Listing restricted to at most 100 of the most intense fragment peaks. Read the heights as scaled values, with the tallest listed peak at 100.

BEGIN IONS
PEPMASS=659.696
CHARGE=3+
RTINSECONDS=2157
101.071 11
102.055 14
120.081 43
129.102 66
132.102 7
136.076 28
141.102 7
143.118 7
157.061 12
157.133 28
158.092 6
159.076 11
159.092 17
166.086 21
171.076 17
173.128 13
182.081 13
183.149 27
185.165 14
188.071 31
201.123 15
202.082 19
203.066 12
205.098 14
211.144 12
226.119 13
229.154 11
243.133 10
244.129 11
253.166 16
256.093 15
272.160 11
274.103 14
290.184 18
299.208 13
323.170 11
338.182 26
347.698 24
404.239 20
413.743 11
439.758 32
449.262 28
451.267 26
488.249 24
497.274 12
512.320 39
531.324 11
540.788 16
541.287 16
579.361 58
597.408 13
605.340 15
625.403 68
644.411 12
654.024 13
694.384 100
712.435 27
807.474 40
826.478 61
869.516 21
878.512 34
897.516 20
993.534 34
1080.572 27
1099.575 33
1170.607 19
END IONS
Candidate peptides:
1. LRELISNASDAIDKIRY [weak]
2. LRELISNASDALDKIRY [weak]
The I/L forms fit the peaks equally well.
Observed mass: 1976.066 Da
Interpreted peaks, taking the likeliest candidate:
mz,ion
694.384,y(5)
625.403,b(5)
826.478,b(7)
579.361,y(4)
807.474,y(6)
512.320,b(4)
993.534,y(8)
878.512,y(7)
1099.575,b(10)
439.758,y(7)^2
449.262,b(8)^2
136.076,immonium Y
1080.572,y(9)
712.435,b(6)
451.267,y(3)
338.182,y(2)
347.698,y(5)^2
869.516,a(8)
897.516,b(8)
404.239,y(6)^2
202.082,internal-SN
1170.607,b(11)
290.184,y(4)^2
541.287,b(10)-H2O^2
253.166,b(2)-NH3
540.788,y(9)^2
201.123,internal-IS
256.093,internal-ASD-H2O
274.103,internal-ASD
102.055,immonium E
182.081,y(1)
654.024,p-NH3^3
597.408,a(5)
173.128,internal-IS-CO
203.066,internal-SD
497.274,y(8)^2
413.743,b(7)^2
159.076,internal-AS
244.129,internal-DK
243.133,internal-EL

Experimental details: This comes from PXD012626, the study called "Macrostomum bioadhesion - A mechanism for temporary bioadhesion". organism=Macrostomum lignano. Recorded for this sample: strain: DV1; material: adhesive footprints. The digestion used chymotrypsin. MS2 spectra: HCD, acquired on Q Exactive.